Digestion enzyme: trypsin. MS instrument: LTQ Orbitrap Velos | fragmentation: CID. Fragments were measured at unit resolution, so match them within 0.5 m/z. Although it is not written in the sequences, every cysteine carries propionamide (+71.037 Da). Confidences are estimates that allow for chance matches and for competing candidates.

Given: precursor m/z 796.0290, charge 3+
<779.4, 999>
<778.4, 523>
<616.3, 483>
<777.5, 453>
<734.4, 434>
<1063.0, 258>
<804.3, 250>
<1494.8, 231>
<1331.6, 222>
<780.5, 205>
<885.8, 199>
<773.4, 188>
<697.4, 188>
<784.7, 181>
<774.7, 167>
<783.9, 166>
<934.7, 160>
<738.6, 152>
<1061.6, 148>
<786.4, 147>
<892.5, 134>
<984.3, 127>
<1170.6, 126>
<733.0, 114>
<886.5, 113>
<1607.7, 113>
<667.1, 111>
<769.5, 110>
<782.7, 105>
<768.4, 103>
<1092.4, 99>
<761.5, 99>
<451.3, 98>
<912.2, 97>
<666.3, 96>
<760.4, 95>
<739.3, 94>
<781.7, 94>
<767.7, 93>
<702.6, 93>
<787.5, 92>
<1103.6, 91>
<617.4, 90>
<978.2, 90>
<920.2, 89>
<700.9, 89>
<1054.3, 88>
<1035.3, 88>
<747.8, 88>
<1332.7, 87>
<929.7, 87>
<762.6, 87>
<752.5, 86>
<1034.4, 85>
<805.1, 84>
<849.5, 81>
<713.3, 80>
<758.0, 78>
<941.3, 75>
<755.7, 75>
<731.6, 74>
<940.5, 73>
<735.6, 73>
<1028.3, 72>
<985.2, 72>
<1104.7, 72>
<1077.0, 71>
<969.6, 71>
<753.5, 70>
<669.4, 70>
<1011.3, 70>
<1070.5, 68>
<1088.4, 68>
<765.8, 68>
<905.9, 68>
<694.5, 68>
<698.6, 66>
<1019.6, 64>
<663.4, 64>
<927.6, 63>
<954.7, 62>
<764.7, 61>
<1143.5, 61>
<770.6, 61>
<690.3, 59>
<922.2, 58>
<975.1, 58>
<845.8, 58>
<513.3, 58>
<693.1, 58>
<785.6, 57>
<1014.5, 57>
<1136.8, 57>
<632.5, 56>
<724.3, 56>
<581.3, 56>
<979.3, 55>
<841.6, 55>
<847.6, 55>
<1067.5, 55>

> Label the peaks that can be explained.
616.3	y5
779.4	y6
892.5	y7
1170.6	y9
1061.6	y17²⁺
697.4	b6
940.5	b8
1103.6	b9
1331.6	b11
666.3	b11²⁺
1494.8	b12
747.8	b12²⁺
1607.7	b13
934.7	b15²⁺
513.3	a4
669.4	a6
617.4	y5 isotope
780.5	y6 isotope
1104.7	b9 isotope
1332.7	b11 isotope

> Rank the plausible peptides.
TYFEGVENYIDYIYPEENK
How sure: secure

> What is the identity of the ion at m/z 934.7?
m/z 934.7, ion b15²⁺, the first 15 residues (TYFEGVENYIDYIYP), charge 2+.

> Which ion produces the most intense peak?
m/z: 779.4 | Ion: y6 | Description: the last 6 residues (YPEENK), charge 1+